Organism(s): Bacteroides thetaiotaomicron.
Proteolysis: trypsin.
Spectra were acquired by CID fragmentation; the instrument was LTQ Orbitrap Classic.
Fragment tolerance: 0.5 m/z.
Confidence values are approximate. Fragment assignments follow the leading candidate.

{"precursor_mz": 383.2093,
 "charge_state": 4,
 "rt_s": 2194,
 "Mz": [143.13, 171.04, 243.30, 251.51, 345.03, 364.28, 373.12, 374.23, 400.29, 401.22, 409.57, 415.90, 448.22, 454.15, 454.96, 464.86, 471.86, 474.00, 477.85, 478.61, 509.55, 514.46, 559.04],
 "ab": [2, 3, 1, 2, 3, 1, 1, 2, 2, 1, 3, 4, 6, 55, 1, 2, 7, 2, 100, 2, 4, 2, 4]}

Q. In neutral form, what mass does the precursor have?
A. 1528.808 Da, which is the difference m/z − 1.00728 multiplied by 4.

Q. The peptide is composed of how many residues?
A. 15 residues.

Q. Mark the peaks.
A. {"y4+": 374.23, "y7++ +ADK": 345.03, "y10++ +AEE": 509.55, "y11++ +V": 559.04, "y13+++ +DK": 454.15, "y14+++ +A": 477.85, "b2+ +VA": 171.04}

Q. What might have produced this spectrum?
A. VADKVAEEADKAVGK
Match confidence: very strong

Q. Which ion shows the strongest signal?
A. mz=477.85; ion=y14+++; description=the last 14 residues (ADKVAEEADKAVGK), charge 3+

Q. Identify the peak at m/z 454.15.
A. Identity of m/z 454.15: y13+++ - the last 13 residues (DKVAEEADKAVGK), charge 3+.